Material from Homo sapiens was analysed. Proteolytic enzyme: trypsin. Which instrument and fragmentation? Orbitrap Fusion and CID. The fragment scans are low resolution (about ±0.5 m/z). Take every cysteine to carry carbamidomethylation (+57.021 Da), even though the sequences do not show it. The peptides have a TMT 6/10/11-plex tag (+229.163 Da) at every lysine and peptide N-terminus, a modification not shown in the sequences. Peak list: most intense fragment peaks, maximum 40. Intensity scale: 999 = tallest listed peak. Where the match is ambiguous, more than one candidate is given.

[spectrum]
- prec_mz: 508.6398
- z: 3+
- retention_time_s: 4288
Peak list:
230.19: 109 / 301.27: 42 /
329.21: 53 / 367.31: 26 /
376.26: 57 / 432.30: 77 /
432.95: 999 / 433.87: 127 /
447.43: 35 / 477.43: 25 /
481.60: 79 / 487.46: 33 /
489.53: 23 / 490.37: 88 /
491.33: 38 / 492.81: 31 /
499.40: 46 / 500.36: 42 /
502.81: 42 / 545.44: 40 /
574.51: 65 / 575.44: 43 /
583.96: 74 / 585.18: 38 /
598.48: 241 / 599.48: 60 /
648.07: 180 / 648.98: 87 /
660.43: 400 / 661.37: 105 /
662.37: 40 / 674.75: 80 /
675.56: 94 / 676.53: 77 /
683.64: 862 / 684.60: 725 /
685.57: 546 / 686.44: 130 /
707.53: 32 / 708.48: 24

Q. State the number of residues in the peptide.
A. 7 residues.

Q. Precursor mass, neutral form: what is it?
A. Applying (m/z − 1.00728) × 3 yields 1522.898 Da.

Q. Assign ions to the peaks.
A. y(1) +K 376.26; y(3)(2+) +MK 432.95; y(4)(2+) +D 490.37; y(6)(2+) +SE 598.48; b(1) +V 329.21; b(3) +SE 545.44; b(4) +D 660.43; a(1) 301.27; b(4) isotope 661.37

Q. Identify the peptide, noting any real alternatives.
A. VSEDMKK
Posterior probability: 0.98